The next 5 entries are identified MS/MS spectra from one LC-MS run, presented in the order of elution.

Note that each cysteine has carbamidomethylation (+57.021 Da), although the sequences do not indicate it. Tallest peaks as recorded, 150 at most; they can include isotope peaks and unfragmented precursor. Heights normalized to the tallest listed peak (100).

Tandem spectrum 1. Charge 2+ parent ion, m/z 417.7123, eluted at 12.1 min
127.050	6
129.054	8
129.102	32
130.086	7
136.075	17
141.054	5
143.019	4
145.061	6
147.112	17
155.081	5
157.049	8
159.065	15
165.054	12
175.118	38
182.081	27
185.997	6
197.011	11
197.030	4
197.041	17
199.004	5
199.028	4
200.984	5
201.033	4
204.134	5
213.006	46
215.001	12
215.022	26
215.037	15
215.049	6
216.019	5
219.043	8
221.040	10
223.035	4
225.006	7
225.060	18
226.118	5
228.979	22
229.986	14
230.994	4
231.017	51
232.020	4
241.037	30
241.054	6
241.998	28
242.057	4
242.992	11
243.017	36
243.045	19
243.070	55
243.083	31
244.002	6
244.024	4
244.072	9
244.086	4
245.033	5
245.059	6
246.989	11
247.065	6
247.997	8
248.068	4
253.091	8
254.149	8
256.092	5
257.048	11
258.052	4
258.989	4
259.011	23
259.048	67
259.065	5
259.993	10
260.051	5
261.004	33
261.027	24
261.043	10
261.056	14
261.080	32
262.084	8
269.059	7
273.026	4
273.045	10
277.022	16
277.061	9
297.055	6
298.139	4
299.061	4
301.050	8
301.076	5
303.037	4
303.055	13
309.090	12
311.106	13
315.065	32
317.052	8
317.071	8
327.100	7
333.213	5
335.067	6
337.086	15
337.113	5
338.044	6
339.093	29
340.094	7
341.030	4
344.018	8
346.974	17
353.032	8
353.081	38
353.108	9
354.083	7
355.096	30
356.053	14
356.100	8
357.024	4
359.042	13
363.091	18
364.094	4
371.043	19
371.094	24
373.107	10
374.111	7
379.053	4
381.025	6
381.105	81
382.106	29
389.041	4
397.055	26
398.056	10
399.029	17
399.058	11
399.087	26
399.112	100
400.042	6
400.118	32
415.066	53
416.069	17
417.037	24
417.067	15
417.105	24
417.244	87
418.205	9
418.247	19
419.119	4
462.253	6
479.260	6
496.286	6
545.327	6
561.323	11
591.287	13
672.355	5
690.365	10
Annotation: b2-H2O (127.050), y1-H2O (129.102), y1-NH3 (130.086), b2 (145.061), y1 (147.112), b3-H2O (256.092), y3 (333.213), y4 (462.253), y5 (561.323), y6-H2O (672.355), y6 (690.365)
ID: GSEVESVK - high, 90%

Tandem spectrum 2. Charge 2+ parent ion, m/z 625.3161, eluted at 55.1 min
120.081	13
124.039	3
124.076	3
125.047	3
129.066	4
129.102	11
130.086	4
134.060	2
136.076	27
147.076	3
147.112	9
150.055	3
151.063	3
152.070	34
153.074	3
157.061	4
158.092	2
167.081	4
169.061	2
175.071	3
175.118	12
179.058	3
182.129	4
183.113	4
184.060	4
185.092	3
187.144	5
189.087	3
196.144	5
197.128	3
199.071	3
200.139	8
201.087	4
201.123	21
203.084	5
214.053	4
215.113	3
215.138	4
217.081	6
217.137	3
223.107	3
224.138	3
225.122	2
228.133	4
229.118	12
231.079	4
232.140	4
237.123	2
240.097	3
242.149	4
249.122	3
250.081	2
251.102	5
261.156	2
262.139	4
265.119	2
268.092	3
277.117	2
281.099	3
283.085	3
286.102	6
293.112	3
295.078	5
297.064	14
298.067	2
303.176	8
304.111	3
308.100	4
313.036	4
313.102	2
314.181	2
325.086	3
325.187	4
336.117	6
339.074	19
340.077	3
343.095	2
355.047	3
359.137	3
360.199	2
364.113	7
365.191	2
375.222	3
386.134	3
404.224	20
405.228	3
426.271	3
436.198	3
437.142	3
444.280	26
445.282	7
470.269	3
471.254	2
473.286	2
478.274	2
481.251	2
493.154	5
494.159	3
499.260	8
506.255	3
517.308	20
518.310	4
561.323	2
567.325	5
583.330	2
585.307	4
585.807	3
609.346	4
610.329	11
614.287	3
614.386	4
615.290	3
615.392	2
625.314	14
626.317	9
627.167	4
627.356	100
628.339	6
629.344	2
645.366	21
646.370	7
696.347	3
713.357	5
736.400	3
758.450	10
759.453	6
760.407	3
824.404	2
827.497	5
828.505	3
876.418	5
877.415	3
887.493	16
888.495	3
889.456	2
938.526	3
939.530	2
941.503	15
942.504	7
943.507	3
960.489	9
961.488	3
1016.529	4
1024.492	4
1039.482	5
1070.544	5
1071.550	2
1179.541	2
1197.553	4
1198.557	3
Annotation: y1-H2O (129.102), y1-NH3 (130.086), y1 (147.112), b2-CH4SO (231.079), b2 (295.078), b3-CH4SO (359.137), y4-H2O (426.271), y4 (444.280), y4 isotope (445.282), y6 (614.386), y6 isotope (615.392), precursor++ (625.314), y9 (827.497), y9 isotope (828.505), y10-NH3 (938.526), y10-NH3 isotope (939.530)
ID: M(+15.99)M(+15.99)QGGVGIPSIK - high, 90%
Another precursor seems to contribute: VESSEFGTYYVDHTNK, 3+, precursor 625.95. Ions: b2 (229.118), y2 (261.156), y4 (499.260), y5 (614.287), y6 (713.357), y7 (876.418), y8 (1039.482), y10 (1197.553)

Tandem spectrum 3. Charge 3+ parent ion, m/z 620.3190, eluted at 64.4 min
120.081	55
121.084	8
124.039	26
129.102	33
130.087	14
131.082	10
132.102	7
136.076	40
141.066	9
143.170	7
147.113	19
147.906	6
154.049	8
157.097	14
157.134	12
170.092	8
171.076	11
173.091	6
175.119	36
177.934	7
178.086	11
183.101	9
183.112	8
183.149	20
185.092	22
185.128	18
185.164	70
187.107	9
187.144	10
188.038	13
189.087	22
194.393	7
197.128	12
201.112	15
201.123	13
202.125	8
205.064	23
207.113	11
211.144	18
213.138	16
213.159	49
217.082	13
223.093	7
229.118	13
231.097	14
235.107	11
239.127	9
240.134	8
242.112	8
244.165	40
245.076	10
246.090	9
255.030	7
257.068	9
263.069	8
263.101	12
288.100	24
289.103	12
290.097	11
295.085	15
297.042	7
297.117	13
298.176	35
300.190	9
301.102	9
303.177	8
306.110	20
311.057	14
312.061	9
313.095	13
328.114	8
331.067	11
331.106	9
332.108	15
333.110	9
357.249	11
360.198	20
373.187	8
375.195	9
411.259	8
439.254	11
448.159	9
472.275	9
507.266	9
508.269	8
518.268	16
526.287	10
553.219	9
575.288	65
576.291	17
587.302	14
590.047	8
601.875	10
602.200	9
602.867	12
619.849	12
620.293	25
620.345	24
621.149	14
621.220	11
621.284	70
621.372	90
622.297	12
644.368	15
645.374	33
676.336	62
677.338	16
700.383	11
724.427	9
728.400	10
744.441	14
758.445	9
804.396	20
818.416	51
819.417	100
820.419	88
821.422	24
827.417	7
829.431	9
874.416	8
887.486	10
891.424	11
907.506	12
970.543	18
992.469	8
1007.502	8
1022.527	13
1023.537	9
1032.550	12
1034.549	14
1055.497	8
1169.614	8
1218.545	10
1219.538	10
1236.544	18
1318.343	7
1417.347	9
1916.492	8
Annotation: y1 (175.119), a2 (185.164), b2 (213.159), internal SPL (298.176), b3 (300.190), y2 (303.177), y3 (360.198), internal SPLI (411.259), internal PLID (439.254), y5 (518.268), y6 (575.288), y6 isotope (576.291), y7 (676.336), y7 isotope (677.338), y8 (804.396), y9 (891.424), y10 (992.469), y12-H2O (1218.545), y12-H2O isotope (1219.538), y12 (1236.544)
ID: IVSPLIDETSQTGGTGQR - very high, 99%

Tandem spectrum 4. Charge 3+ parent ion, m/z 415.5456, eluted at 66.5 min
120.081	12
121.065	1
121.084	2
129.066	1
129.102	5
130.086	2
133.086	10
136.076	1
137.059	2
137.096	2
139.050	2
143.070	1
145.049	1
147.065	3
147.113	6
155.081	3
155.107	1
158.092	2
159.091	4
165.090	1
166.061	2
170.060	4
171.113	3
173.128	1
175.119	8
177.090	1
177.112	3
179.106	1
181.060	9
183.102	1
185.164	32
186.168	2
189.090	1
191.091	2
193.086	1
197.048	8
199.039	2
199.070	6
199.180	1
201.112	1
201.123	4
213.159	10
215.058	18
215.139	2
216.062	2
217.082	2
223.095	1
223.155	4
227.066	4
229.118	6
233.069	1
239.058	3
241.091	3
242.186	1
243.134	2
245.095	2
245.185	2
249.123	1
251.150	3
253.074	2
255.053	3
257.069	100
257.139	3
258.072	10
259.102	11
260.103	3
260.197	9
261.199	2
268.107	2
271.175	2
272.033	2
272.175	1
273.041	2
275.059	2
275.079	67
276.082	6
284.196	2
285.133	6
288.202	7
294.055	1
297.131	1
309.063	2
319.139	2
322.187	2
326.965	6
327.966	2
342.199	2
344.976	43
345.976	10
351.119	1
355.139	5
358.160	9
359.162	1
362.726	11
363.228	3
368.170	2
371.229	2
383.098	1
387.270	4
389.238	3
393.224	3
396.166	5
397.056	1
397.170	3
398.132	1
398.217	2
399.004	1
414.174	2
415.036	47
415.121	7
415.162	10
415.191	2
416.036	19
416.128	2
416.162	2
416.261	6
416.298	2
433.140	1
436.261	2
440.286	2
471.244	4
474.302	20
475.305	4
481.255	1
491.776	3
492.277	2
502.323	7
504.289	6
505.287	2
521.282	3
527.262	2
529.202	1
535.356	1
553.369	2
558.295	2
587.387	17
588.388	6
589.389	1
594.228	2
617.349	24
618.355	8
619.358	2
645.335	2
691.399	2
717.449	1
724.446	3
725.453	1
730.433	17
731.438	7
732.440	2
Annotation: F immonium (120.081), F immonium isotope (121.084), y1-NH3 (158.092), y1 (175.119), a2 (217.082), b2-H2O (227.066), y2-NH3 (271.175), y2 (288.202), y6++ (362.726), y6++ isotope (363.228), y3 (387.270), y7++ (436.261), y4 (474.302), y4 isotope (475.305), y8-H2O++ (491.776), y8-H2O++ isotope (492.277), y9++ (558.295), y5 (587.387), y5 isotope (588.388), y5 2nd isotope (589.389), y6 (724.446), y6 isotope (725.453)
ID: EDEFHISVIR - very high, 99%
Another precursor seems to contribute: VLDLELK, 2+, precursor 415.25. Ions: y1 (147.113), b2 (213.159), y2 (260.197), y3 (389.238), y4 (502.323), y5 (617.349), y6 (730.433)

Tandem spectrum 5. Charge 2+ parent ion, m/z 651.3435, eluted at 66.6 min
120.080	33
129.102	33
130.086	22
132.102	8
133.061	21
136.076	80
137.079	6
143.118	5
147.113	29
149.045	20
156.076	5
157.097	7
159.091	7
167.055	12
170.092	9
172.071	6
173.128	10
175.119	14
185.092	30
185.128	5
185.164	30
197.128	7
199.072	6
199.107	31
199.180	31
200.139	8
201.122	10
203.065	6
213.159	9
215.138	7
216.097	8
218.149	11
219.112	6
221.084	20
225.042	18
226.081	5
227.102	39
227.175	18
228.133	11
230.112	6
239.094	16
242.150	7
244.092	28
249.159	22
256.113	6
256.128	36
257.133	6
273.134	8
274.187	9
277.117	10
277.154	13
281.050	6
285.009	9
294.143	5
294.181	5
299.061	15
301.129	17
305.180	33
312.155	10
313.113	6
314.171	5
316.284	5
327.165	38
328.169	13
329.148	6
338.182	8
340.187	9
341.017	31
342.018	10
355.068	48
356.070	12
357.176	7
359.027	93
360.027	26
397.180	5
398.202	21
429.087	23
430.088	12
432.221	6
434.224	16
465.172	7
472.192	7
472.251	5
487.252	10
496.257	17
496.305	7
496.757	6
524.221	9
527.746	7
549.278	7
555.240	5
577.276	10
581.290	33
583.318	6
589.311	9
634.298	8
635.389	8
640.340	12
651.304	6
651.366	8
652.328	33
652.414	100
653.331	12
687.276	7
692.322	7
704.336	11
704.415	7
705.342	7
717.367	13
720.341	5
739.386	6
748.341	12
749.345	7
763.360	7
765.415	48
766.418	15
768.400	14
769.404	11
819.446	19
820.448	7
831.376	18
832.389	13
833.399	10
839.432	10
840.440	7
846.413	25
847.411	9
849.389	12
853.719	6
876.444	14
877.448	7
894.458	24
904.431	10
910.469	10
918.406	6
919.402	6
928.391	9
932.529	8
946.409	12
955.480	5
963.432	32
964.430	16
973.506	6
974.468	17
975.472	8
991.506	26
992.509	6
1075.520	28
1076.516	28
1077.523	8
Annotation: W immonium (159.091), y1 (175.119), a2 (199.180), b2 (227.175), y2 (274.187), y4 (589.311), y5 (717.367), y6 (846.413), y6 isotope (847.411), y7 (974.468), y7 isotope (975.472), y8 (1075.520), y8 isotope (1076.516), y8 2nd isotope (1077.523)
ID: LLTQEQWEVR - high, 90%
Another precursor seems to contribute: YLYHGNTNPELAFESAK, 3+, precursor 651.98. Ions: y1 (147.113), y2 (218.149), b2 (277.154), y3 (305.180), y4 (434.224), b4 (577.276), y5 (581.290), b5 (634.298), y6 (652.328), b6 (748.341), y7 (765.415), b7 (849.389), y8 (894.458), b8 (963.432), y9 (991.506)

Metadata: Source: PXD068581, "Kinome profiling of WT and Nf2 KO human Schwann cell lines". The biological source of the sample is Homo sapiens. Sample details: strain: hTERT ipn02.3 2lambda Schwann cell line; material: cultured Schwann cells; genotype: NF2 knockout; clone: NF2 knockout clone 3; medium: DMEM with 10% fetal bovine serum; extract: multiplexed kinase inhibitor bead (MIB) enrichment. The proteins were cleaved with trypsin. Fragmentation by HCD; spectra measured on Q Exactive HF.